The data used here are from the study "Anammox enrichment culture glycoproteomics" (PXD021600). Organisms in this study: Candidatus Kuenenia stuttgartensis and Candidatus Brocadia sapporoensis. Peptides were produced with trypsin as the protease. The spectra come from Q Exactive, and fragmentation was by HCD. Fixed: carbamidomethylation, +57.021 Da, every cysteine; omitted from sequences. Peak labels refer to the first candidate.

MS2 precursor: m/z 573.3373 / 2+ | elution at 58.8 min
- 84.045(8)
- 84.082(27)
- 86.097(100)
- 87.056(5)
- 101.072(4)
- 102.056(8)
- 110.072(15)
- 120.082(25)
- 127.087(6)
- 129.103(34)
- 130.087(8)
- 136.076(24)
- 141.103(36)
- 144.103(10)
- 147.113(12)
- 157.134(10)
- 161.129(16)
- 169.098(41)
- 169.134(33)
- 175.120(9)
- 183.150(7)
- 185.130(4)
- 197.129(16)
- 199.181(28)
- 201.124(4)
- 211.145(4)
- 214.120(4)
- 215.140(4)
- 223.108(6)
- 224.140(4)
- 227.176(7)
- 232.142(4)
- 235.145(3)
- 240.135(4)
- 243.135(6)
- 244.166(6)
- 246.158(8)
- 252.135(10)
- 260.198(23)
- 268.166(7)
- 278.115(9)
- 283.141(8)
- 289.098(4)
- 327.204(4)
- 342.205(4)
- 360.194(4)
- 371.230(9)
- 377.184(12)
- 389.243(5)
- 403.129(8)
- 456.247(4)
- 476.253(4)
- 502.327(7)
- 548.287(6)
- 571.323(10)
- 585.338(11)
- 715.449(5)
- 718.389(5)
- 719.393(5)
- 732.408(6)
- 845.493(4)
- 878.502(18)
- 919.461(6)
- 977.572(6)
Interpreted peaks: y1 (147.11), y3 (389.24), y4 (502.33), y7 (878.50), y8 (977.57), b2 (169.10), b3 (268.17), y1-H2O (129.10), y1-NH3 (130.09), y3-H2O (371.23), a2 (141.10), NVI internal (327.20), PVY internal (360.19), VYN internal (377.18), VYNV internal (476.25), immonium K-NH3 (84.08), immonium L/I (86.10), immonium N (87.06), immonium Y (136.08)
Potential peptides:
1) APVYNVIE[+14.0157]VK [very low, 35%]
Precursor neutral mass: 1144.660 Da